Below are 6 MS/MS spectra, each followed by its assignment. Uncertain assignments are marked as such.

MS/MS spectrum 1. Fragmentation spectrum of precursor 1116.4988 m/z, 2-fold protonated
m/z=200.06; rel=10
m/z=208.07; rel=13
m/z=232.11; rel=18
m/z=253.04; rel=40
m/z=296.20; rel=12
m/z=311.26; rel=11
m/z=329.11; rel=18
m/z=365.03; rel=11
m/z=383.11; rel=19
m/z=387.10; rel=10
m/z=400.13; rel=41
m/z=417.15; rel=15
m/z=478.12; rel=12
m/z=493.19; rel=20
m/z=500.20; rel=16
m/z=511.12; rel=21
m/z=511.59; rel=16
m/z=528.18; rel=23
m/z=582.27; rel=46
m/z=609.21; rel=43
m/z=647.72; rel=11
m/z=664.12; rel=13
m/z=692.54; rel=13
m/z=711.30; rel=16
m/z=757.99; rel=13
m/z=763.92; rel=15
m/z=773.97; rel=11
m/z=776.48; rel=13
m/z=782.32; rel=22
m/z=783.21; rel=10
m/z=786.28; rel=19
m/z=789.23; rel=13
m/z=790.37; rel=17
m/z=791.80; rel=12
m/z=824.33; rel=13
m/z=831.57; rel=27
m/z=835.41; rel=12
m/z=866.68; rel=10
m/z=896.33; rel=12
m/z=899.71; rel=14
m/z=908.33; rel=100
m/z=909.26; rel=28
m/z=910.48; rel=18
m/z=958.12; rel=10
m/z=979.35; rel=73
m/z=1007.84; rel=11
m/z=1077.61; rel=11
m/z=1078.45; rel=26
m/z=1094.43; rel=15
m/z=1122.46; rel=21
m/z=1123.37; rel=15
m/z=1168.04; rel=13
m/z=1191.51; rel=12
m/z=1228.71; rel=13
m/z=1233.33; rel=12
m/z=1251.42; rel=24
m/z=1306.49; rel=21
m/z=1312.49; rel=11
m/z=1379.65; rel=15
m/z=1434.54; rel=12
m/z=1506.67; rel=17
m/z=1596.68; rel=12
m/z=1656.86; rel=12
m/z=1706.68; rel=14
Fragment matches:
y2 232.11
y4 478.12
y10 1094.43
b3 296.20
b4 383.11
b5 511.12
b6 582.27
b7 711.30
b8 782.32
y3-18 329.11
b5-18 493.19
b8 iso1 783.21
Potential peptides:
  [Gln->pyro-Glu]-QALSQAEAGADIVAPSDM[Oxidation]MDGR | 75%
  [Gln->pyro-Glu]-QALSQAEAGADIVAPSDMM[Oxidation]DGR | 15%
Too few site-determining ions to place the modification firmly.

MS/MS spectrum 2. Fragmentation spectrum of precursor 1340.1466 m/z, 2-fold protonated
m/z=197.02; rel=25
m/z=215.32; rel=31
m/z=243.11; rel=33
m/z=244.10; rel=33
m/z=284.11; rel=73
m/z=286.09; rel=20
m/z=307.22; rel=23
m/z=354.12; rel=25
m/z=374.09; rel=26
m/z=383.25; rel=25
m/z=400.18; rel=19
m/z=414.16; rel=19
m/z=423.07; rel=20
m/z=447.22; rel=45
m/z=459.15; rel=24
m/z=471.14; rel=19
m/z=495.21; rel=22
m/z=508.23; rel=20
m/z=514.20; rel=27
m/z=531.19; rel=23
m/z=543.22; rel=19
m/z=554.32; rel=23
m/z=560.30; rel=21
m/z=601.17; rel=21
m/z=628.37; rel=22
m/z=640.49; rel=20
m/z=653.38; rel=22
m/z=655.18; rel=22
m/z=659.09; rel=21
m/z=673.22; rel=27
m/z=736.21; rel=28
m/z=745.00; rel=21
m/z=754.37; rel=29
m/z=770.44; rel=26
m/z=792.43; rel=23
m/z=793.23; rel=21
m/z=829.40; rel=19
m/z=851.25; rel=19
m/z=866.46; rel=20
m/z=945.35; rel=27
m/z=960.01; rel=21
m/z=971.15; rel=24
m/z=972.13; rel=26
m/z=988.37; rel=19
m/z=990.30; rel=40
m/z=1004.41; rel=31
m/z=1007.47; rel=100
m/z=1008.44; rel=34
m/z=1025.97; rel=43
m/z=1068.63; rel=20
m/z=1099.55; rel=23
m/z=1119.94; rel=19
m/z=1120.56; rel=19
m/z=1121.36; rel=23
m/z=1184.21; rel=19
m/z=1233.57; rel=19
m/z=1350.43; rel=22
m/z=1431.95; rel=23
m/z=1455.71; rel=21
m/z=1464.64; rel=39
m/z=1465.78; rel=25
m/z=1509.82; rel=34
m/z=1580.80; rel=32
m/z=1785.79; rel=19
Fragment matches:
y4 447.22
y7 792.43
y9 1007.47
y10 1120.56
y13 1464.64
y18(2+) 1004.41
y19(2+) 1068.63
y22(2+) 1233.57
b6 673.22
b2-18 197.02
b3-18 284.11
b7-18 754.37
b10-17 1099.55
y9 iso1 1008.44
y13 iso1 1465.78
Potential peptides:
  LTSIEEVNTEVNETISQTEDTQAK | 90%

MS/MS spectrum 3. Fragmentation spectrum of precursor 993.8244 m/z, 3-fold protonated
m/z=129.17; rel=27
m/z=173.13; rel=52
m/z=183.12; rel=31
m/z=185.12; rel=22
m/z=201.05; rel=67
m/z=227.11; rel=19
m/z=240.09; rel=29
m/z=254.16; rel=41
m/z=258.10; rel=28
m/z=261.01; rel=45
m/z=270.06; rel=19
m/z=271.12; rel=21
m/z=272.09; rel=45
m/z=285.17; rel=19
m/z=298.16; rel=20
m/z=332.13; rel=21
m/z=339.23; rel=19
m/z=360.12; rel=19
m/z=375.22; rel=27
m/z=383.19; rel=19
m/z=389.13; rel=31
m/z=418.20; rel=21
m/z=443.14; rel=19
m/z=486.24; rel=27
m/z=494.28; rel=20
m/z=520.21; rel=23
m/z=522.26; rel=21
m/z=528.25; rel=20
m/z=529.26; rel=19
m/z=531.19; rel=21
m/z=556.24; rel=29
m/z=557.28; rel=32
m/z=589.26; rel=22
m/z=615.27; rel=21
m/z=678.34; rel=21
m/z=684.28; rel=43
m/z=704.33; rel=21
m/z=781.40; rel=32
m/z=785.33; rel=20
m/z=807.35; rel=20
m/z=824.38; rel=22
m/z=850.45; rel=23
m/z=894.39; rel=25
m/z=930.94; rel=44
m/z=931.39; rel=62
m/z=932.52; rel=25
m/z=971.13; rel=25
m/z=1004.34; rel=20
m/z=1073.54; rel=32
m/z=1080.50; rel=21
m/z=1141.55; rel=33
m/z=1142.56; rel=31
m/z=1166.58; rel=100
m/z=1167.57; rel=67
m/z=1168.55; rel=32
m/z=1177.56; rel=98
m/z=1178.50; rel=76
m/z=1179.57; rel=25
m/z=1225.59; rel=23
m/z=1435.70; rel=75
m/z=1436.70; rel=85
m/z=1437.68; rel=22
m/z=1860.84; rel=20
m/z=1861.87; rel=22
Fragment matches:
y4 522.26
y6 781.40
y7 894.39
y8 1080.50
y9 1177.56
y15 1860.84
y15(2+) 931.39
y18(2+) 1073.54
b2 201.05
b3 332.13
b5 589.26
b7(2+) 418.20
y1-18 129.17
y3-18 375.22
b2-18 183.12
b4-18 443.14
a2 173.13
a7 807.35
y9 iso1 1178.50
y15 iso1 1861.87
Potential peptides:
  AEMEQFVGNLPISEEKPWIMQEFVK | 90%

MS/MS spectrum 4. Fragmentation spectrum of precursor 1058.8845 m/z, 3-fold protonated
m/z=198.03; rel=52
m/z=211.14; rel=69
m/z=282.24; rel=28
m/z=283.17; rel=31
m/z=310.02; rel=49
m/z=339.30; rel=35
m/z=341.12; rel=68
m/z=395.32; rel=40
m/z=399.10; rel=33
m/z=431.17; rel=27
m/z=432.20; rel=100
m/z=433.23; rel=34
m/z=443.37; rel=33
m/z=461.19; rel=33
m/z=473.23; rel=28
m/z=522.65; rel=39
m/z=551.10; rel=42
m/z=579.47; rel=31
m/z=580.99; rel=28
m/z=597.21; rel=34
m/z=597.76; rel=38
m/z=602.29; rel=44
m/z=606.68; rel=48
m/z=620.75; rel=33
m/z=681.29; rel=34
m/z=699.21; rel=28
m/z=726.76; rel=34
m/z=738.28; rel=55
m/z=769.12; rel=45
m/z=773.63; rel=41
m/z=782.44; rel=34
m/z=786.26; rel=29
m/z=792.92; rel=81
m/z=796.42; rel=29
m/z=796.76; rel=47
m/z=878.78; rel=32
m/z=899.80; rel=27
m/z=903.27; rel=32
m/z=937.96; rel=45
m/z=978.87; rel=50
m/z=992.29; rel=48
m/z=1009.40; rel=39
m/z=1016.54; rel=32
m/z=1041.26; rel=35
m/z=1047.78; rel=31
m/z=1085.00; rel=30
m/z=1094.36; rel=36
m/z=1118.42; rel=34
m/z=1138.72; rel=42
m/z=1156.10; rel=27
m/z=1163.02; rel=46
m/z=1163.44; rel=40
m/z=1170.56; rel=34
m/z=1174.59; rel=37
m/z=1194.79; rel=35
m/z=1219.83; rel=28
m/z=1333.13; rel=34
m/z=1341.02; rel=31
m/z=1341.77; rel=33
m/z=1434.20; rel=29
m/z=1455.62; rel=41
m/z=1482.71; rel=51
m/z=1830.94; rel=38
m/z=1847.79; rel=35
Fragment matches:
y4 432.20
y5 579.47
y18(2+) 1085.00
y20(2+) 1163.02
y23(2+) 1341.02
y26(2+) 1482.71
b2 211.14
b3 310.02
b7 738.28
b14(2+) 726.76
a3 282.24
y4 iso1 433.23
Potential peptides:
  LPVIAEDLGVITTEVEQLRDQFEFPGMK | 90%

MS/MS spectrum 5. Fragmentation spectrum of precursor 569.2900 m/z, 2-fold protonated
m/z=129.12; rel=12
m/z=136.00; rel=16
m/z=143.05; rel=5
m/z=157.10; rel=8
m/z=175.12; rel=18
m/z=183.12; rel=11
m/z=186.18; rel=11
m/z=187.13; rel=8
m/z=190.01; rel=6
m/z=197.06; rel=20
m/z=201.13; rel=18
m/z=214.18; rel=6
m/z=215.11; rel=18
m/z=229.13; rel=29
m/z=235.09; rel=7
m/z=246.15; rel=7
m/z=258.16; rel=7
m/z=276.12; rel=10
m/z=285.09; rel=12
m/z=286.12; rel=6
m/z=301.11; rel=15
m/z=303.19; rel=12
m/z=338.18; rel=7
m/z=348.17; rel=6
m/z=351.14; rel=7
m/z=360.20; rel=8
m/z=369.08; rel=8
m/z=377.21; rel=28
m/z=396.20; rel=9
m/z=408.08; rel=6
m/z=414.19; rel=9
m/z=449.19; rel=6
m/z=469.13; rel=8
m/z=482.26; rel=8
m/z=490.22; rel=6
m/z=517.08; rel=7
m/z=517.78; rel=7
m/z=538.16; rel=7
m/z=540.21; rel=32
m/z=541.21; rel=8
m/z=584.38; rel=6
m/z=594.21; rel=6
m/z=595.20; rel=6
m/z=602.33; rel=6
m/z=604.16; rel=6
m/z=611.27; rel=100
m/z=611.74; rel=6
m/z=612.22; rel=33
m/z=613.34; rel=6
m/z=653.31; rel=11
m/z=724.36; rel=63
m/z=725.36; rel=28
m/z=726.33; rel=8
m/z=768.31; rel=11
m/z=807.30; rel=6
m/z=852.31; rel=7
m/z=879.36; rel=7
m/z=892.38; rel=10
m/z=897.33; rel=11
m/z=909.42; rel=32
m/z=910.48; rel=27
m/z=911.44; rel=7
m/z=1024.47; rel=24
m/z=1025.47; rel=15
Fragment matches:
y1 175.12
y2 246.15
y3 377.21
y4 540.21
y5 611.27
y6 724.36
y8 909.42
y9 1024.47
b2 229.13
b3 286.12
b4 414.19
b8 892.38
y1-18 157.10
y3-17 360.20
y5-17 594.21
b4-18 396.20
a2 201.13
a3 258.16
Imm-Y 136.00
y4 iso1 541.21
y6 iso1 725.36
y9 iso1 1025.47
Potential peptides:
  LDGQIAYMAR | 99%

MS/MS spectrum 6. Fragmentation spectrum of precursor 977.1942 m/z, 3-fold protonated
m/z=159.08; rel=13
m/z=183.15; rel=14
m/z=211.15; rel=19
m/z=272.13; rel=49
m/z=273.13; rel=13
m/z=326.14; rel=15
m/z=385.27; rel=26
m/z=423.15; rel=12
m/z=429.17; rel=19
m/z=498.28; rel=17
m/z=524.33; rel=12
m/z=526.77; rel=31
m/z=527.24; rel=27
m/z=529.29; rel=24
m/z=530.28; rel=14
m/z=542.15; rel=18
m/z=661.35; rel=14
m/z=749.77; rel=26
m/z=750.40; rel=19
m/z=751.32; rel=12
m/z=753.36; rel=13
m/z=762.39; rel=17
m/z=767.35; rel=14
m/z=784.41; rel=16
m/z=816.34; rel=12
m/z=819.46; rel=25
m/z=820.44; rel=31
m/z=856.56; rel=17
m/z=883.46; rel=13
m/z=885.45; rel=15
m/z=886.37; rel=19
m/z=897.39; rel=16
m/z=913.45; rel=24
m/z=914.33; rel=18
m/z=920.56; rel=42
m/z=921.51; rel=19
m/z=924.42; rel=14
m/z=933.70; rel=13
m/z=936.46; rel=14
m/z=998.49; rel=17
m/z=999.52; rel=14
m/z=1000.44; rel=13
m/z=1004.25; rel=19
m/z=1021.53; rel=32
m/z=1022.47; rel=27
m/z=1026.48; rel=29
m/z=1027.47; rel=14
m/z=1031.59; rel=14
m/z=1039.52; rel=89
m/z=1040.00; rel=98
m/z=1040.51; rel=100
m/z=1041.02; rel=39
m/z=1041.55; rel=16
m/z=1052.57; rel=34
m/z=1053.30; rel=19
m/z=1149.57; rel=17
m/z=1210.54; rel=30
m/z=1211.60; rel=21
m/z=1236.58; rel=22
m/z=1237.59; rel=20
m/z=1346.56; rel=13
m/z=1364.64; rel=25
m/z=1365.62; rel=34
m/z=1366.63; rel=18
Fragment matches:
y2 272.13
y3 385.27
y4 498.28
y5 661.35
y6 762.39
y7 819.46
y8 920.56
y9 1021.53
y10 1149.57
y11 1236.58
y13 1364.64
y18(2+) 924.42
b4 429.17
b5 542.15
b7 784.41
b8 897.39
b5-18 524.33
b7-17 767.35
y8 iso1 921.51
y9 iso1 1022.47
y11 iso1 1237.59
Potential peptides:
  AIEDLQNLQGGTLIVGASQTTGTYLLPR | 99%

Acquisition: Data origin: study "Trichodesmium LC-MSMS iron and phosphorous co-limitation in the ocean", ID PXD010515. Species sampled: Trichodesmium erythraeum IMS101. Conditions of this sample: strain: IMS101. Cleaved with trypsin. Data acquired on Orbitrap Fusion. Fragments were measured at unit resolution, so match them within 0.5 m/z.